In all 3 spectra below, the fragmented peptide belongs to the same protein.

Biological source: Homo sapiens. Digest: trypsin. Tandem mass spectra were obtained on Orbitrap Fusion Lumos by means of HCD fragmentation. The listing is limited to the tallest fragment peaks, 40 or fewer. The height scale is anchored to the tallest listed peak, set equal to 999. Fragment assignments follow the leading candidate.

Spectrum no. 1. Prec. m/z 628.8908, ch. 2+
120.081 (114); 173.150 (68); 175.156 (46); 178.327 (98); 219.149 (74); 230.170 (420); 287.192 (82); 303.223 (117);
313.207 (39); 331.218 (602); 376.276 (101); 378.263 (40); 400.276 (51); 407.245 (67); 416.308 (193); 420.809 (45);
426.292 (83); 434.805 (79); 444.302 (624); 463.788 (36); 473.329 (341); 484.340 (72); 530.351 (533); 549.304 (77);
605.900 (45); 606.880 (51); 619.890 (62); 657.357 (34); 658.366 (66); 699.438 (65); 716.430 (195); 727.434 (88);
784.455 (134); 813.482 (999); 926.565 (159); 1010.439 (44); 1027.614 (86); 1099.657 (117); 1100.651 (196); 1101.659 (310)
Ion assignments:
ion	m/z
y1 +K(+229.16)	376.276
y2 +P	473.329
y3 +G	530.351
y4 +W	716.430
y5 +P	813.482
y5++	407.245
y6 +L	926.565
y6++	463.788
b1 +(+229.16)-T	331.218
b2 +L	444.302
b4 +PW	727.434
b5 +G	784.455
b2-H2O	426.292
a1	303.223
a2	416.308
a4	699.438
parent-H2O++	619.890
intact tag	230.170
Assignment: (+229.16)-TLPWGPK(+229.16), secure, 99%

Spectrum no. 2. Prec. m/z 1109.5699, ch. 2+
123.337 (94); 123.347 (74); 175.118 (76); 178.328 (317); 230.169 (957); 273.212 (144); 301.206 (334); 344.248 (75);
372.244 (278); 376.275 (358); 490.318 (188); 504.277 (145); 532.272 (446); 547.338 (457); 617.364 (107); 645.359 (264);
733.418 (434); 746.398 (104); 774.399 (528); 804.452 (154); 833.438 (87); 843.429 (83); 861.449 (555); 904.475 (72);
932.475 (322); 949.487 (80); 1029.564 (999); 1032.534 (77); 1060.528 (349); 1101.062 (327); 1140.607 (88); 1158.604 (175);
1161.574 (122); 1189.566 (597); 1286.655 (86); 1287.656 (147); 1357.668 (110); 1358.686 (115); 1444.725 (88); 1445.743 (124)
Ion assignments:
ion	m/z
y1 +K(+229.16)	376.275
y2 +N	490.318
y3 +G	547.338
y4 +W	733.418
y5 +A	804.452
y8 +PAG	1029.564
y9 +E	1158.604
y10 +Q	1286.655
y12 +SA	1444.725
b1 +(+229.16)-A	301.206
b2 +A	372.244
b3 +C(+57.02)	532.272
b4 +L	645.359
b5 +E	774.399
b7 +SA	932.475
b8 +Q	1060.528
b9 +E	1189.566
b11 +PA	1357.668
y9-H2O	1140.607
b6-H2O	843.429
a1	273.212
a2	344.248
a3	504.277
a4	617.364
a7	904.475
a8	1032.534
a9	1161.574
parent-NH3++	1101.062
intact tag	230.169
Assignment: (+229.16)-AAC(+57.02)LESAQEPAGAWGNK(+229.16), secure, 99%

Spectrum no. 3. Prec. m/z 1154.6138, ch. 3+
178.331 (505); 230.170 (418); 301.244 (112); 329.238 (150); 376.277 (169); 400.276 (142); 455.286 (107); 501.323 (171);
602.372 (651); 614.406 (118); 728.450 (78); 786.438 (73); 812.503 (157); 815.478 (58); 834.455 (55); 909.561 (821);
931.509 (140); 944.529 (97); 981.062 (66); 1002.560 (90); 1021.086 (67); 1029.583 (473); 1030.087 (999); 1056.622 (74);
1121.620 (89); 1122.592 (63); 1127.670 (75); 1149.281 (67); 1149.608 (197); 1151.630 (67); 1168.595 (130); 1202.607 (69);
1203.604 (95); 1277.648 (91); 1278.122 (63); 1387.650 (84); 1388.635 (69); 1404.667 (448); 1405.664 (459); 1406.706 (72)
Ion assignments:
ion	m/z
y1 +K(+229.16)	376.277
y3 +PE	602.372
y5 +PL	812.503
y6 +P	909.561
y6++	455.286
y7 +F	1056.622
y8 +A	1127.670
y13++	981.062
y14++ +P	1029.583
b1 +(+229.16)-V	329.238
b2 +A	400.276
b3 +T	501.323
b4 +L	614.406
b5 +N	728.450
b6 +S	815.478
b7 +E	944.529
b9 +EE	1202.607
b11 +SD	1404.667
b18++	1203.604
y16-H2O++	1121.620
b11-NH3	1387.650
a1	301.244
internal PTYK(+229.16)D	834.455
internal PPTYK(+229.16)D	931.509
intact tag	230.170
y14++ isotope	1030.087
b11 isotope	1405.664
Assignment: (+229.16)-VATLNSEEESDPPTYK(+229.16)DAFPPLPEK(+229.16), secure, 99%

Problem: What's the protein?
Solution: Vigilin (HDLBP, Q00341).

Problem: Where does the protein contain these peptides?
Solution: VATLNSEEESDPPTYKDAFPPLPEK (26-50), AACLESAQEPAGAWGNK (51-67), TLPWGPK (1261-1267).

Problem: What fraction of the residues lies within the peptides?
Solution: 4% coverage, from 49 of 1268 residues.